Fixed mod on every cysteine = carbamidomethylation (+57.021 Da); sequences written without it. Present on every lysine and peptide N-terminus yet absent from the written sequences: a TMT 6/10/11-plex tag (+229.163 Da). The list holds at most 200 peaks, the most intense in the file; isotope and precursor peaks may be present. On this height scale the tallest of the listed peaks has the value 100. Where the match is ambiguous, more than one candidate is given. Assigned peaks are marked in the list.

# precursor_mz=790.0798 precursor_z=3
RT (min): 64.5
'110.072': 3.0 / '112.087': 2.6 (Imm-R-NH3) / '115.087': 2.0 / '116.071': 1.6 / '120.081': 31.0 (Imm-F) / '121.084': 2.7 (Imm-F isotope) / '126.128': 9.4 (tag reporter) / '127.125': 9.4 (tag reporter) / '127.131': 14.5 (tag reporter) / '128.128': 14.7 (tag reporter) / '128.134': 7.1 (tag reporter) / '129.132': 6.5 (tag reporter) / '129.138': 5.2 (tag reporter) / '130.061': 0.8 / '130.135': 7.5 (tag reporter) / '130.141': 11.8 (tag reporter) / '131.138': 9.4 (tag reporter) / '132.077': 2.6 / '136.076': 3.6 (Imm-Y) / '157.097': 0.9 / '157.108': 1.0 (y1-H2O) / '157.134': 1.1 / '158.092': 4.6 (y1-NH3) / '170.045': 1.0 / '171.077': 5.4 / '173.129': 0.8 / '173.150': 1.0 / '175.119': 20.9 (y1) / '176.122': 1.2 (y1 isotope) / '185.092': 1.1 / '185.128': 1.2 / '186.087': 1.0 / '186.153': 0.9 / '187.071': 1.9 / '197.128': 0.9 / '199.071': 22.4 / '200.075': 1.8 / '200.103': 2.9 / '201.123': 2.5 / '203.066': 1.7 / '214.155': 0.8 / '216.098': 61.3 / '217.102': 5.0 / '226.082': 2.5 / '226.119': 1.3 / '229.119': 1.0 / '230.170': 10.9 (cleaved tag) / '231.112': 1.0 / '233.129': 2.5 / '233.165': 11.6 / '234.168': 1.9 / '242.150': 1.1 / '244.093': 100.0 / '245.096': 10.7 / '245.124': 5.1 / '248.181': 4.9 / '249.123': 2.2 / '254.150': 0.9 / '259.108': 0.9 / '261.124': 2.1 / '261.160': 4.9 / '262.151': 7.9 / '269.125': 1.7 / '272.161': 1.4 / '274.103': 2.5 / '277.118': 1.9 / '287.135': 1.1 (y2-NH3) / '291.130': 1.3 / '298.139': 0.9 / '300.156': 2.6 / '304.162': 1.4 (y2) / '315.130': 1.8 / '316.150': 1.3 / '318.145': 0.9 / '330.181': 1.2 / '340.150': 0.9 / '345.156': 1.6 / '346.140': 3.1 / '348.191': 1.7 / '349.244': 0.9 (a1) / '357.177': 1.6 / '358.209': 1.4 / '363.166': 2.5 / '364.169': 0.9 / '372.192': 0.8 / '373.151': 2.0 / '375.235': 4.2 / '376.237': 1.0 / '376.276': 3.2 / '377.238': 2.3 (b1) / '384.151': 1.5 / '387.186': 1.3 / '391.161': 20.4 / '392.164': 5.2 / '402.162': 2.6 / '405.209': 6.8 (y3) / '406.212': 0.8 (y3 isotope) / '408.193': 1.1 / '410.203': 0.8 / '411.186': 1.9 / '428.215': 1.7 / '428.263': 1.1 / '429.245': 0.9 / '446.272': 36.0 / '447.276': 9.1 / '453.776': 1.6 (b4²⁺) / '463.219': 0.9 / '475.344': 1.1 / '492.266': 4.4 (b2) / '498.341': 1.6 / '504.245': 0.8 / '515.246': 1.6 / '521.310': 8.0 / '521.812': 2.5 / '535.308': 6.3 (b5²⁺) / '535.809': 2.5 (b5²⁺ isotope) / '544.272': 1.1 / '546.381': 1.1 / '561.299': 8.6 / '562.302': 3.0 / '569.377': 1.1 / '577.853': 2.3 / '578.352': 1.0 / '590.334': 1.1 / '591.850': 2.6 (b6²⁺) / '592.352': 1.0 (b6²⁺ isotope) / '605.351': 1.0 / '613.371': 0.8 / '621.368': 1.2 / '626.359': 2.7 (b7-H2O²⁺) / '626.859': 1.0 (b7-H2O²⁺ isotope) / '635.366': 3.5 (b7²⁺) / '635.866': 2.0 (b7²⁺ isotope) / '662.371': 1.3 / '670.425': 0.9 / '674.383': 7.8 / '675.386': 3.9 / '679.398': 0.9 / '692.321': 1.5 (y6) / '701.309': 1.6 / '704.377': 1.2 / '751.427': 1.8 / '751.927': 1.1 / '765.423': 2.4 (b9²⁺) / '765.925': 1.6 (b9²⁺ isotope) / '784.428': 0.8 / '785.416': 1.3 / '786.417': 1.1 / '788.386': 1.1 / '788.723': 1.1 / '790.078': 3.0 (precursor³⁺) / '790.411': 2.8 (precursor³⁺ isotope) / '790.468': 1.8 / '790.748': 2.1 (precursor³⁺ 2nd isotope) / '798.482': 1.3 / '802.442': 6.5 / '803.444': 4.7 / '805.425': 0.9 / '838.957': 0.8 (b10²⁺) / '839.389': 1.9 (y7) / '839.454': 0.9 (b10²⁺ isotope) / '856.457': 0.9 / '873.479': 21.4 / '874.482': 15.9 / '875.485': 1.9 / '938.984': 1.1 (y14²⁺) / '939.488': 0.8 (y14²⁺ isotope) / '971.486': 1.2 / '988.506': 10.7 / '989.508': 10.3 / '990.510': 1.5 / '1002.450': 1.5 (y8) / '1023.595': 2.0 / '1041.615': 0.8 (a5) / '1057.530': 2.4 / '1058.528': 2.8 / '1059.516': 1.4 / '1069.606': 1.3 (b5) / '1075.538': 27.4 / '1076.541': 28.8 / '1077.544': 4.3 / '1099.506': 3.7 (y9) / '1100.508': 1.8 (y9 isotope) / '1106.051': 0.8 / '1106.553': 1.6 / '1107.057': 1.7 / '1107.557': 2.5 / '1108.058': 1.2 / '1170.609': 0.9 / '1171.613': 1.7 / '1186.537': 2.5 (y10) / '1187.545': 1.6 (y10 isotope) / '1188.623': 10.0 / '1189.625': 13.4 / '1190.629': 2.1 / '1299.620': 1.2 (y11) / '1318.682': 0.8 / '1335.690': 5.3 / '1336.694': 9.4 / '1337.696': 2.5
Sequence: FDKGYISPYFATDTER
Confidence: high
Modified residues: only the fixed ones
Molecular formula: C104[13C]8H164N22[15N]2O32
Precursor error: +1.0 ppm
Observed mass: 2367.218 Da
Probably co-isolated: STTANTLTAPYNDLEAVK (3+, m/z 789.77): y1 (376.28), y2 (475.34), y3 (546.38), b4 (590.33), b5 (704.38), b6 (805.43)

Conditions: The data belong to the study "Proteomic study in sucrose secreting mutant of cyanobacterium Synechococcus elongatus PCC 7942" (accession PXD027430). Sample organism: Synechococcus elongatus PCC 7942 = FACHB-805. Proteomic analysis of a Synechococcus elongatus PCC 7942 strain engineered for inducible sucrose secretion, to see how sucrose export changes the proteome. Samples were TMT-labelled and pooled, so the single run holds several conditions mixed together. Protein pellets digested with trypsin in ammonium bicarbonate/trifluoroethanol after TCEP/iodoacetamide; C18 StageTip cleanup; TMT labelling, pooled, SepPak cleanup; nanoLC C18 125 min gradient; Q Exactive HF-X, top-10 HCD. The sample was digested using trypsin.